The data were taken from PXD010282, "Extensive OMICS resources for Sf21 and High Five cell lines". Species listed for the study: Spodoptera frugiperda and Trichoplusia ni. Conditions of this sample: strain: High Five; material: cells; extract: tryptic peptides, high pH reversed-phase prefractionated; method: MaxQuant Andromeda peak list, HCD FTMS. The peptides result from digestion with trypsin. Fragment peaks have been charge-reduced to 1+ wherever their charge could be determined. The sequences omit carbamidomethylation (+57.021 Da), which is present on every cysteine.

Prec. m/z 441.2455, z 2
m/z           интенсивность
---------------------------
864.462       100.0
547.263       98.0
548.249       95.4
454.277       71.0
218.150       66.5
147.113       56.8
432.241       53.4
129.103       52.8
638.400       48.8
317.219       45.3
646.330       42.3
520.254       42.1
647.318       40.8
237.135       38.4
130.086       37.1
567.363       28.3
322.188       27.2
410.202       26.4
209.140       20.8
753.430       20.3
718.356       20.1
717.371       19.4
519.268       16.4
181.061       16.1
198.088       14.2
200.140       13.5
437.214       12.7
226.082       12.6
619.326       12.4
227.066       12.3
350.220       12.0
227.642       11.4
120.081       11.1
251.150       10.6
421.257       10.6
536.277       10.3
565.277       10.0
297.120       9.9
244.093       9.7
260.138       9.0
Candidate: QDALHVAK
Confidence in the match: very high
Alternatives: -
Mods: none
Precursor mass error: -0.2 ppm
Matched intensity: 82%
Backbone bonds with an ion: 7 of 7
Termini: one end was not made by the enzyme
Residues the ladder does not order: none
Labelled peaks: 147.113 (y1); 218.150 (y2); 317.219 (y3); 454.277 (y4); 227.642 (y4^2); 567.363 (y5); 638.400 (y6); 753.430 (y7); 244.093 (b2); 565.277 (b5); 129.103 (y1-H2O); 130.086 (y1-NH3); 200.140 (y2-H2O); 226.082 (b2-H2O); 227.066 (b2-NH3); 297.120 (b3-H2O); 410.202 (b4-H2O); 547.263 (b5-H2O); 548.249 (b5-NH3); 646.330 (b6-H2O); 647.318 (b6-NH3); 717.371 (b7-H2O); 718.356 (b7-NH3); 432.241 (precursor-H2O^2); 209.140 (int(HV-CO)); 237.135 (int(HV)); 251.150 (int(LH)); 322.188 (int(ALH)); 350.220 (int(LHV)); 421.257 (int(ALHV)); 437.214 (int(DALH))